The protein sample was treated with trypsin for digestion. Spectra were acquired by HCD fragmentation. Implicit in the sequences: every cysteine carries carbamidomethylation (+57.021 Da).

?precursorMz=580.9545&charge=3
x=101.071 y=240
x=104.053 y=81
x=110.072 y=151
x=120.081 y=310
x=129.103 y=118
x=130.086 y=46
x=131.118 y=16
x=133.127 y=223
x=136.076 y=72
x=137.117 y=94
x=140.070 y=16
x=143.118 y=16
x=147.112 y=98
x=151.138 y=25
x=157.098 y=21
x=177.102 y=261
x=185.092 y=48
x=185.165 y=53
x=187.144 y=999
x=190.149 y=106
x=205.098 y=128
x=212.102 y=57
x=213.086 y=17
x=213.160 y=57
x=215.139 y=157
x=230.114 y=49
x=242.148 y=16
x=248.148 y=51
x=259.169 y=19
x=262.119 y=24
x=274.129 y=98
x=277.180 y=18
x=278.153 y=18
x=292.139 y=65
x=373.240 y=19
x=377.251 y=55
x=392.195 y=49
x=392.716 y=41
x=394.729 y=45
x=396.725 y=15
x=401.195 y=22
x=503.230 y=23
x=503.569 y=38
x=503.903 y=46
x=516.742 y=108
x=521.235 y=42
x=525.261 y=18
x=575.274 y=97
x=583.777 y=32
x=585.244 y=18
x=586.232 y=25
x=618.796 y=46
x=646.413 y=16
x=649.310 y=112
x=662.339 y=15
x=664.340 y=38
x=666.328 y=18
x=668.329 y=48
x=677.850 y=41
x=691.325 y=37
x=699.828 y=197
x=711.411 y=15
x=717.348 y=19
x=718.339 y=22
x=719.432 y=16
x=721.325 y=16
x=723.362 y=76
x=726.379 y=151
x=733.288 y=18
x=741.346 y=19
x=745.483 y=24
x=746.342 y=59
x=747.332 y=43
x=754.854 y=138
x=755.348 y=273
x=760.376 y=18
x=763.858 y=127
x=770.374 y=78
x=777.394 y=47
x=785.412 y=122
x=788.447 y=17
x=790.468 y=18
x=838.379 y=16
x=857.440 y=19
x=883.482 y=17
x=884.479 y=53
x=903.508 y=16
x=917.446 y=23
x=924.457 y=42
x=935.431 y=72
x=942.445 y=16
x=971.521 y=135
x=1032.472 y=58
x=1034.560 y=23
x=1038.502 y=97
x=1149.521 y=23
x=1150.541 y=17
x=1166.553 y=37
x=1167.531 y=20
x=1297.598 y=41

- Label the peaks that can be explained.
  y1 +K 147.112; y2 +M 278.153; y3 +N 392.195; y4 +E 521.235; y6 +QK 777.394; y7 +F 924.457; y8 +N 1038.502; y9 +Q 1166.553; y9^2 583.777; y10 +M 1297.598; y10^2 649.310; y11^2 +T 699.828; y12^2 +Q 763.858; b2 +TL 215.139; y1-18 129.103; y1-17 130.086; y4-18 503.230; y9-17 1149.521; y12-18^2 754.854; y12-17^2 755.348; b11-18^2 666.328; a2 187.144; prec-17^3 575.274; int QT-18 212.102; int QT 230.114; int LQ 242.148; int NF 262.119; immonium Q 101.071; immonium M 104.053; immonium F 120.081

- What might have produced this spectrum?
  TLQTMQNFQKENMK
Match confidence: 99%
Runners-up: -

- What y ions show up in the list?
  y1, y2, y3, y4, y6, y7, y8, y9, y10, y11 and y12.

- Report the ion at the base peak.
  m/z 187.144 is labelled a2, which refers to the first 2 residues (TL), charge 1+, minus CO.